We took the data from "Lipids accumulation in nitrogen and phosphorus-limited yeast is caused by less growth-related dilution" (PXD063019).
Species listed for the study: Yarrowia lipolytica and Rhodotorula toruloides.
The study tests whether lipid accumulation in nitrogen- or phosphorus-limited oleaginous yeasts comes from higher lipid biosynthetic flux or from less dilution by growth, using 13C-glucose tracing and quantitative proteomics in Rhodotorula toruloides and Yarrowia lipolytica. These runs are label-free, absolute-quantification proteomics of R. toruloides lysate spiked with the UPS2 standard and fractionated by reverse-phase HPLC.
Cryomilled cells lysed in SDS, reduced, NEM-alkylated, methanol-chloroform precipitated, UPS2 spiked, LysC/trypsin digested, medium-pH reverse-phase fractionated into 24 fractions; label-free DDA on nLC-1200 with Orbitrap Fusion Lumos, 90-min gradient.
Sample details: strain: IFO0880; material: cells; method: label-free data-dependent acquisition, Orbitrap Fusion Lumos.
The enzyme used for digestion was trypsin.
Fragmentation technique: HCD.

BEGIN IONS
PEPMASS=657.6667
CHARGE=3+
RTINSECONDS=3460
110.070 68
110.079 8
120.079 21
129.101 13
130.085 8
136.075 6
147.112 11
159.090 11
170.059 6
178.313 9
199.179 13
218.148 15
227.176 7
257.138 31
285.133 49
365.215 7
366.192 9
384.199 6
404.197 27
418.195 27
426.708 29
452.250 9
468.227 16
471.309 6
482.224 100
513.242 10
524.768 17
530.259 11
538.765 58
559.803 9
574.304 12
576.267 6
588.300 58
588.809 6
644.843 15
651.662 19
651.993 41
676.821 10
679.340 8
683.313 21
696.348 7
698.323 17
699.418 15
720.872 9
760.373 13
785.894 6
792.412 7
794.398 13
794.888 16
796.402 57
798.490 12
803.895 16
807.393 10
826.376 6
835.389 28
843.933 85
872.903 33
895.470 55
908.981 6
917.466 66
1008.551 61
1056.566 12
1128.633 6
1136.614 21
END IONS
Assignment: HFVEQGHQLVLCQSFAK (secure, 99%)
Mods: none
Chemical formula: C89H135N25O24S
Calculated monoisotopic mass: 1969.9833 Da
Cleavages seen: 15 of 16
Precursor neutral mass: 1969.978 Da
Fragment matches: imm(H) 110.07, imm(F) 120.08, y1-H2O 129.10, y1-NH3 130.09, y1 147.11, y2 218.15, a2 257.14, b2 285.13, y3 365.22, b3-H2O 366.19, b3 384.20, b7²⁺ 418.20, y4 452.25, b8²⁺ 482.22, b4 513.24, b9-NH3²⁺ 530.26, b9²⁺ 538.77, y10-H2O²⁺ 559.80, b10²⁺ 588.30, b11²⁺ 644.84, parent-H2O³⁺ 651.66, parent-NH3³⁺ 651.99, y6 683.31, b12²⁺ 696.35, b6 698.32, y13-H2O²⁺ 720.87, b13²⁺ 760.37, y14-NH3²⁺ 785.89, y14²⁺ 794.40, b14-H2O²⁺ 794.89, y7 796.40, b14²⁺ 803.90, b7 835.39, y15²⁺ 843.93, y8 895.47, y16²⁺ 917.47, y9 1008.55, y10 1136.61